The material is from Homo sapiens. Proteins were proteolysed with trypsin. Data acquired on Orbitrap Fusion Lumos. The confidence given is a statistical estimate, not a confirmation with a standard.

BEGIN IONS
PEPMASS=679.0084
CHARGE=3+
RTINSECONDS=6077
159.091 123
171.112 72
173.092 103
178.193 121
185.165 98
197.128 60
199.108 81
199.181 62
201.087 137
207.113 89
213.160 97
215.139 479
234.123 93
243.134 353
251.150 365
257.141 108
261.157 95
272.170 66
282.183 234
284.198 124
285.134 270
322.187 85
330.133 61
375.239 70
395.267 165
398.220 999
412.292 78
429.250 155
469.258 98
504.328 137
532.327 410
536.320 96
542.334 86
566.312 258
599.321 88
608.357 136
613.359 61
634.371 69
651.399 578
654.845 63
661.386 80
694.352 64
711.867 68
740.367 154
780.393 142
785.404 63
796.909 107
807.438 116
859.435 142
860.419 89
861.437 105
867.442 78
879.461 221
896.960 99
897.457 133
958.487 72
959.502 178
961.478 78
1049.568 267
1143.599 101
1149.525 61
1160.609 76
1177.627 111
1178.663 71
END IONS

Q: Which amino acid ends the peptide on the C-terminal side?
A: K, lysine.

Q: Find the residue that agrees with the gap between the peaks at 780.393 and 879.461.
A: A residue mass of 99.068, that of valine (V), matches the observed gap of 99.068.

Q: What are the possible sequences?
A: {"LEAELGNMQGLVEDFKNK": "99%"}

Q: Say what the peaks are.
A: 261.157 y(2), 536.320 y(4), 780.393 y(6), 879.461 y(7), 1049.568 y(9), 1177.627 y(10), 654.845 y(11)++, 711.867 y(12)++, 740.367 y(13)++, 796.909 y(14)++, 861.437 y(15)++, 896.960 y(16)++, 961.478 y(17)++, 243.134 b(2), 1160.609 y(10)-NH3, 215.139 a(2), 330.133 internal-EAE, 897.457 y(16)++ iso1

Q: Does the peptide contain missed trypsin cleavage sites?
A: No cut occurred after K16, so the count is 1.

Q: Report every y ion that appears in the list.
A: y2, y4, y6, y7, y9, y10, y11, y12, y13, y14, y15, y16 and y17.

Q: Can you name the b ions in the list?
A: b2.

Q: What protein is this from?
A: Keratin, type II cytoskeletal 8 (KRT8, P05787), residues 161 to 178.